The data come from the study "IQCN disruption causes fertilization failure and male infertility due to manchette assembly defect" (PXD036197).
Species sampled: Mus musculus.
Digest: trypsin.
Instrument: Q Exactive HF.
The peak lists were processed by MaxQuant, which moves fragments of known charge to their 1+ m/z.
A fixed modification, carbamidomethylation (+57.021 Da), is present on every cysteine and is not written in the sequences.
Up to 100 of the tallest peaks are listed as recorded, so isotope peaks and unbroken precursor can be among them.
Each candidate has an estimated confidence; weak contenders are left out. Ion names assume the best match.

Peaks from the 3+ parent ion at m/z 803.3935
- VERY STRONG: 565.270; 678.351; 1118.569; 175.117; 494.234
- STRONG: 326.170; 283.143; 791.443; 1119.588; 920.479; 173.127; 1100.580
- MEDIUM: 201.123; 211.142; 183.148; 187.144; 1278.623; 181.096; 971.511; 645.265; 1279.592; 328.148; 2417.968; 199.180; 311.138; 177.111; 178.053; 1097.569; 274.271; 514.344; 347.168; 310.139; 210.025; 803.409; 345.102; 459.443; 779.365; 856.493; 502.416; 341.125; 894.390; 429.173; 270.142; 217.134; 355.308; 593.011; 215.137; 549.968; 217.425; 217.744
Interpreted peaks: 175.117 y_1, 347.168 y_3, 494.234 y_4, 565.270 y_5, 283.143 y_5++, 678.351 y_6, 791.443 y_7, 920.479 y_8, 1118.569 y_10, 1278.623 y_11, 311.138 b_2, 1100.580 y_10-H2O, 183.148 int. PL-CO, 211.142 int. PL, 310.139 int. PTE-H2O, 326.170 int. PLD, 328.148 int. PTE
Plausible peptides:
1. FYPLDFTFVCPTEIIAFGDR (99%)
PTMs: only the fixed ones; Elemental formula: C115H162N24O31S; Calculated mass: 2407.1559 Da; Error: +1.2 ppm; Matched intensity: 55%; Source protein: Peroxiredoxin-4 (Prdx4, O08807); Residues: 118-137; Organism: Mus musculus; Cleavage: one end was not made by the enzyme; Order not fixed by the main ion series: F1-Y2, P3-V9, P11-T12, G18-D19